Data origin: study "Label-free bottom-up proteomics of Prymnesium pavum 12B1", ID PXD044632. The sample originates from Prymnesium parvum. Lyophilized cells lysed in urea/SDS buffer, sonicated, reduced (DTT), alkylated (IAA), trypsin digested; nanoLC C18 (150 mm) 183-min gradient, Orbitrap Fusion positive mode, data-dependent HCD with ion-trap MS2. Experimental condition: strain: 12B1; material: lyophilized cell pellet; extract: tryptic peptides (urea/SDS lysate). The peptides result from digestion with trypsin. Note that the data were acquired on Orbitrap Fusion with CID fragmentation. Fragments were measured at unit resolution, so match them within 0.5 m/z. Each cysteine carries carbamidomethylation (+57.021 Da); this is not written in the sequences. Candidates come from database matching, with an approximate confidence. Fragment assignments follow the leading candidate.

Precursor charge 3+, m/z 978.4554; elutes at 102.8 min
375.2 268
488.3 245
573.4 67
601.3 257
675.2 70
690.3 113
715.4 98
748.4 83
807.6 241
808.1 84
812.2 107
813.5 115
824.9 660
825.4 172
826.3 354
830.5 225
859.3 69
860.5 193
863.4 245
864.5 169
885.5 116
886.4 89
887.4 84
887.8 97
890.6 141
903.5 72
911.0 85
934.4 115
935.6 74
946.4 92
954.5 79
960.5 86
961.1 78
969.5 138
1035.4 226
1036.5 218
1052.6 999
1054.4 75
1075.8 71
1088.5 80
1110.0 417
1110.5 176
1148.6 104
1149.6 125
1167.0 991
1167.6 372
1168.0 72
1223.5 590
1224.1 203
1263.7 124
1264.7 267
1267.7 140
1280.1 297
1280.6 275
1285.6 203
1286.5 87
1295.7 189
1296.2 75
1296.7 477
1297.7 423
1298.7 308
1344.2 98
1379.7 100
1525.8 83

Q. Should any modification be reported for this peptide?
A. Yes, it bears oxidation on M21.

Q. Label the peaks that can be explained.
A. y7 (826.3), y9 (1088.5), y11 (1379.7), y11 2+ (690.3), y14 2+ (824.9), y15 2+ (860.5), y16 2+ (911.0), y17 2+ (946.4), y19 2+ (1052.6), y20 2+ (1110.0), y21 2+ (1167.0), y22 2+ (1223.5), y23 2+ (1280.1), y24 2+ (1344.2), b3 (375.2), b4 (488.3), b5 (601.3), b6 (715.4), b7 (830.5), b12 (1285.6), b16 2+ (859.3), b19 2+ (1054.4), b12-H2O (1267.7), a5 (573.4), b12 isotope (1286.5)

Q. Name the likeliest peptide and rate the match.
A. VFQLLNDPDATAPGDYKFDPM(ox)NFSSK
Posterior probability: 0.99

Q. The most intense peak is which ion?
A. m/z 1052.6 is assigned as y19 2+, that is, the last 19 residues (PDATAPGDYKFDPMNFSSK), charge 2+.